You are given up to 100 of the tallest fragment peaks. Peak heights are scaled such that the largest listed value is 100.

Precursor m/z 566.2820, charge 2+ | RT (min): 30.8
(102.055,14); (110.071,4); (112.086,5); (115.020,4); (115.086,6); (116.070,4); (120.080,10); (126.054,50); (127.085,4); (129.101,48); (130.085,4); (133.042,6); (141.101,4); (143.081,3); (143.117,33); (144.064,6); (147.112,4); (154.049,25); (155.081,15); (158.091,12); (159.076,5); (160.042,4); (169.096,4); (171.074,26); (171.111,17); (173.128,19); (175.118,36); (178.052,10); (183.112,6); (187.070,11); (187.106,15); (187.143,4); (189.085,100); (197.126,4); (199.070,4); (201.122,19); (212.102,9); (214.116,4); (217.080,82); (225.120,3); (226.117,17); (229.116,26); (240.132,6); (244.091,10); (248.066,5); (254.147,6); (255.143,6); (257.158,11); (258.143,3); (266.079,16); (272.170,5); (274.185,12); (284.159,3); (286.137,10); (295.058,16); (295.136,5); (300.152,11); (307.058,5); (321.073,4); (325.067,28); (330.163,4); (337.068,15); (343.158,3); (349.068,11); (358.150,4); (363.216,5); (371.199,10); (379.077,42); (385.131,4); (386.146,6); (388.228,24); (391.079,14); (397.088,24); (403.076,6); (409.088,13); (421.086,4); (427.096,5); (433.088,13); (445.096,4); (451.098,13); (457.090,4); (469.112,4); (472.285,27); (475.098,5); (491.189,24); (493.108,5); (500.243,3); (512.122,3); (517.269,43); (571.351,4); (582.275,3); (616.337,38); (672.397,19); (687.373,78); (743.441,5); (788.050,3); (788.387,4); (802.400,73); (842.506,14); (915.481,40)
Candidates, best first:
  SELDAVENVR: 0.99
Molecular formula: C46H78N14O19; Intensity explained: 42%; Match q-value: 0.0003; Protein's organism: Streptomyces coelicolor; Residues the ladder does not order: S1-E2
Identified fragments: 102.055 (imm E), 112.086 (imm R-NH3), 158.091 (y1-NH3), 175.118 (y1), 189.085 (a2), 199.070 (b2-H2O), 217.080 (b2), 257.158 (y2-NH3), 274.185 (y2), 286.137 (internal DAV), 300.152 (internal LDA), 330.163 (b3), 343.158 (internal VEN), 371.199 (y3-NH3), 388.228 (y3), 500.243 (y4-NH3), 517.269 (y4), 616.337 (y5), 687.373 (y6), 802.400 (y7), 915.481 (y8)

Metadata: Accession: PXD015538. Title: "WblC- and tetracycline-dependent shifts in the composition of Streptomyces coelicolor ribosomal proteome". The specimen is from Streptomyces coelicolor A3(2). Recorded for this sample: strain: A3(2); material: 70S ribosome fraction; genotype: wild type; treatment: untreated. The peptides come from proteins digested with trypsin. Fragmentation by HCD; spectra measured on Q Exactive.